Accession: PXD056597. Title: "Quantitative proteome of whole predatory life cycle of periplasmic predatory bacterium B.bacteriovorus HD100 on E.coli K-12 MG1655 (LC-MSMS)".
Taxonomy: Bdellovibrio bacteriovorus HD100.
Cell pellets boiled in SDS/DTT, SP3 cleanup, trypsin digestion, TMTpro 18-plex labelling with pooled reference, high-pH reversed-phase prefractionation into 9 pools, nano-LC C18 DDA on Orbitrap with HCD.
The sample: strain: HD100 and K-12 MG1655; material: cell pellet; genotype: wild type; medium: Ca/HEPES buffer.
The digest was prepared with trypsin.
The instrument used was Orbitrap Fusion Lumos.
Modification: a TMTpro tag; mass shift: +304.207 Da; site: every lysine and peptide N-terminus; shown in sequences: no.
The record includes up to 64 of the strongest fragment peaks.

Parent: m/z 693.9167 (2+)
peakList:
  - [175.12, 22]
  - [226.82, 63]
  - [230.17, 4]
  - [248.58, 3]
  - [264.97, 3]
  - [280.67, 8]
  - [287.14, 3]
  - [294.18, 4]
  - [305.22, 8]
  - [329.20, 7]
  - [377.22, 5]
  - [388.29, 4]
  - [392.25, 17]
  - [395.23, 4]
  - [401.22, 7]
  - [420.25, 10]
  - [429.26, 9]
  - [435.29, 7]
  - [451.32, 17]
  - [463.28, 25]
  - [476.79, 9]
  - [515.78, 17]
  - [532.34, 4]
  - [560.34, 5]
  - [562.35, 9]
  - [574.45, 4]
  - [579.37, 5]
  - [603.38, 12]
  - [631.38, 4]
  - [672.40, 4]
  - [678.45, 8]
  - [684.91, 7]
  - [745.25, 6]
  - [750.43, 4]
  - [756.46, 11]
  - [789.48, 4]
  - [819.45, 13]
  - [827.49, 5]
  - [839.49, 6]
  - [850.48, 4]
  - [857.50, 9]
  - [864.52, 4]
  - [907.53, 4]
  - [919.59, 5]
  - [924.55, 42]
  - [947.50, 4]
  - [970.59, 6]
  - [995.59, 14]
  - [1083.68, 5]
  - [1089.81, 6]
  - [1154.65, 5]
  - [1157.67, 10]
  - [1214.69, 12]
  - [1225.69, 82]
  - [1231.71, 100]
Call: SAPPVTLLER
Reliability: 99%
PTMs: only the fixed ones; Molecular formula: C56[13C]7H108N14[15N]2O18; Error: -1.1 ppm; Matched intensity: 31%; Cleavages seen: 8 of 9; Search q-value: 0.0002; Observed mass: 1385.819 Da; Order taken from the database: P4-V5
Assignments: {"y(1)": 175.12, "y(2)-NH3": 287.14, "PPV internal": 294.18, "tag ion": 305.22, "b(1)": 392.25, "PPVT internal": 395.23, "a(2)": 435.29, "b(2)": 463.28, "a(3)": 532.34, "b(3)": 560.34, "y(5)": 631.38, "parent-H2O²⁺": 684.91, "b(5)": 756.46, "y(7)": 827.49, "b(6)-H2O": 839.49, "b(6)": 857.50, "y(8)-NH3": 907.53, "y(8)": 924.55, "b(7)": 970.59, "y(9)": 995.59, "b(8)": 1083.68}
Further peaks fit a co-eluting peptide: GVAASEQTLIQVQK (3+), giving y(1) 451.32, y(2) 579.37, b(4) 603.38, y(3) 678.45, b(6) 819.45, y(5) 919.59